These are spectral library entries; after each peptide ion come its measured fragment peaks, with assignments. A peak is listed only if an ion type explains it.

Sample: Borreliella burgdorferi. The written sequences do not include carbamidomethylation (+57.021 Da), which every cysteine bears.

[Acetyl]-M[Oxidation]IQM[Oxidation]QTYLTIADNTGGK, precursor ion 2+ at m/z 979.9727
129.102 23 y1-H2O
147.113 17 y1
204.135 32 y2
261.156 54 y3
362.204 52 y4
389.186 35 internal-IQM[Oxidation]
476.248 69 y5
591.276 48 y6
662.312 81 y7
775.397 39 y8
876.444 72 y9
989.528 44 y10
990.531 45 y10 iso1
1135.571 11 y11-NH3
1152.592 89 y11
1253.635 24 y12
1254.641 33 y12 iso1
1364.672 62 y13-NH3
1365.673 100 y13-NH3 iso1
1381.697 16 y13
1382.701 27 y13 iso1
Conf.: strong

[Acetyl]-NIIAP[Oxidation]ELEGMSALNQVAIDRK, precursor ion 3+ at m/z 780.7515
129.102 17 y1-H2O
130.086 4 y1-NH3
147.113 7 y1
215.139 7 internal-EL-CO
228.134 4 internal-LN
243.134 7 internal-EL
257.161 100 y4-H2O^2+
303.214 16 y2
383.229 4 b3
418.242 8 y3
531.326 6 y4
602.364 20 y5
701.432 8 y6
822.945 8 y15^2+
829.493 6 y7
943.535 16 y8
1056.619 18 y9
1127.656 18 y10
1214.688 37 y11
1345.732 12 y12
1385.730 4 y13-NH3
1386.730 4 y13-NH3 iso1
1402.751 38 y13
1531.793 24 y14
1644.882 7 y15
1773.916 5 y16
1774.928 6 y16 iso1
Conf.: strong